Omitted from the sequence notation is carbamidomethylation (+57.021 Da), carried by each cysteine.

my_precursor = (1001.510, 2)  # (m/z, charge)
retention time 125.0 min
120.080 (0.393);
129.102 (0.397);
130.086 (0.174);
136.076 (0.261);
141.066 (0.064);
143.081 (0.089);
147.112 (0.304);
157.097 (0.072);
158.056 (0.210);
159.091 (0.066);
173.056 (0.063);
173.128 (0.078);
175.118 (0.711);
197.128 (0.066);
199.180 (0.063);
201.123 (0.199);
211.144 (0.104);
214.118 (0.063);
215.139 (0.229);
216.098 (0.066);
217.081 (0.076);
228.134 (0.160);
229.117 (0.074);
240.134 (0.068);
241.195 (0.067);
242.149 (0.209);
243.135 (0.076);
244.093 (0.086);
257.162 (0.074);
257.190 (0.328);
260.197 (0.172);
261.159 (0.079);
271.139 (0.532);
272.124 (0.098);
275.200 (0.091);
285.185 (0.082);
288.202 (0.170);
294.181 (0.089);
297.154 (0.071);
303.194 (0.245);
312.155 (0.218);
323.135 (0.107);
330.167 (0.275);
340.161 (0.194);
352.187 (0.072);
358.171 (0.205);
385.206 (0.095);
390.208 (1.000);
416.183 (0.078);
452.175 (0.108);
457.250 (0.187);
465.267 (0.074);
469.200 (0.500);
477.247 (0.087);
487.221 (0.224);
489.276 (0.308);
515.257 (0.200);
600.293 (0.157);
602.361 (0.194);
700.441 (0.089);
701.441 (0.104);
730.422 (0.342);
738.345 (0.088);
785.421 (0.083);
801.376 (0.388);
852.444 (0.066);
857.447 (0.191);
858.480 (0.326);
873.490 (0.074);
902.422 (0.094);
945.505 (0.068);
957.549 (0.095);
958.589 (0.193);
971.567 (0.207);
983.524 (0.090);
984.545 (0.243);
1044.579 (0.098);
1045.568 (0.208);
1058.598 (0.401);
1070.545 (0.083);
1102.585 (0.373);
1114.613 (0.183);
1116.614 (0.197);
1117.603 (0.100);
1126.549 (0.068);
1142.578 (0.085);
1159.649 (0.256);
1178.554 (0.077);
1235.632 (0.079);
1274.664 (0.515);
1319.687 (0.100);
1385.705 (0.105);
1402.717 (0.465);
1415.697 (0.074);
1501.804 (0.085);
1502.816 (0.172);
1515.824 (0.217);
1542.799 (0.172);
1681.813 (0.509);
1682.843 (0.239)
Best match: [Carbamyl]-NLSELQDTSLQQLVSQR (99%)
Mods: carbamylation on the N-terminus
Formula: C82H140N26O32
Calculated monoisotopic mass: 2001.0127 Da
Matched intensity: 52%
Protein: Deoxynucleotidyltransferase terminal-interacting protein 2 (DNTTIP2, Q5QJE6)
Residues: 322-338
Matched peaks: {"b1": 158.056, "int. LS-28": 173.128, "y1": 175.118, "int. LS": 201.123, "int. EL-28": 215.139, "int. SQ": 216.098, "int. SE": 217.081, "int. LQ": 242.149, "int. EL": 243.135, "int. QD": 244.093, "b2": 271.139, "int. LSE-18": 312.155, "int. LSE": 330.167, "b3-18": 340.161, "b3": 358.171, "y3": 390.208, "b4-18": 469.200, "b4": 487.221, "y4": 489.276, "b5": 600.293, "y5": 602.361, "y6": 730.422, "y15-18^2": 857.447, "y7": 858.480, "y8": 971.567, "y9": 1058.598, "b10-18": 1126.549, "y10": 1159.649, "y11": 1274.664, "y12-17": 1385.705, "y12": 1402.717, "y13": 1515.824, "b15-18": 1681.813, "b15-17": 1682.843}

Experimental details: organism=Homo sapiens. Conditions of this sample: run type: fraction series; strain: HEK293; material: cells; dose: 1 mg peptide; fraction: 01. Peptides were generated by digestion with trypsin. Fragment ions were generated by HCD.